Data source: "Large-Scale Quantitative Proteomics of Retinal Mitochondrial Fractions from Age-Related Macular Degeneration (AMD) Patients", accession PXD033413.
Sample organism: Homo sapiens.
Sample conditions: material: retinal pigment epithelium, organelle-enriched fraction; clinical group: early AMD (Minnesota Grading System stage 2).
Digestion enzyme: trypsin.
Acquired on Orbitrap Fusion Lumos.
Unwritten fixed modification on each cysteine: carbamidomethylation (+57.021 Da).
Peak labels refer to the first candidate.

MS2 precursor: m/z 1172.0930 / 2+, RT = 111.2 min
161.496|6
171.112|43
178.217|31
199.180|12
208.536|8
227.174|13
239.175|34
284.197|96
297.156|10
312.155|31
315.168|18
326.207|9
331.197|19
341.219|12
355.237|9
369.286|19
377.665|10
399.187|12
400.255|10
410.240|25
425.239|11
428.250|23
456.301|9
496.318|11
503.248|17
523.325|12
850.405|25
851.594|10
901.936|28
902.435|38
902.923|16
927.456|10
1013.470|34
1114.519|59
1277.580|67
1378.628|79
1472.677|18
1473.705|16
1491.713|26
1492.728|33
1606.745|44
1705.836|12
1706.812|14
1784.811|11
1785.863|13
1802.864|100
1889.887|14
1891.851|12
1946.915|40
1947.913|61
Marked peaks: 331.197 y3 +SPK | 503.248 y5 +GD | 850.405 y8 +D[-18.0106]HL | 1013.470 y9 +Y | 1114.519 y10 +T | 1277.580 y11 +Y | 1378.628 y12 +T | 1491.713 y13 +L | 1606.745 y14 +D | 1802.864 y16 +PV | 901.936 y16^2 | 1889.887 y17 +S | 1946.915 y18 +G | 171.112 b2 +VA | 284.197 b3 +L | 1473.705 y13-H2O | 523.325 b6-H2O | 199.180 internal LI-CO | 227.174 internal LI | 312.155 internal PVD | 355.237 internal ALIG | 399.187 internal SPVD | 425.239 internal PVDL | 902.435 y16^2 iso1 | 1492.728 y13 iso1 | 1947.913 y18 iso1
First choice: VALIGSPVDLTYTYD[-18.0106]HLGDSPK (0.85) / anything else (0.15)
PTMs: dehydration on D15 | Theoretical neutral mass: 2342.1794 Da | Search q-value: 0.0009 | Species: Homo sapiens | Residues the ladder does not order: V1-A2, P7-V8, D15-L17, G18-D19, S20-K22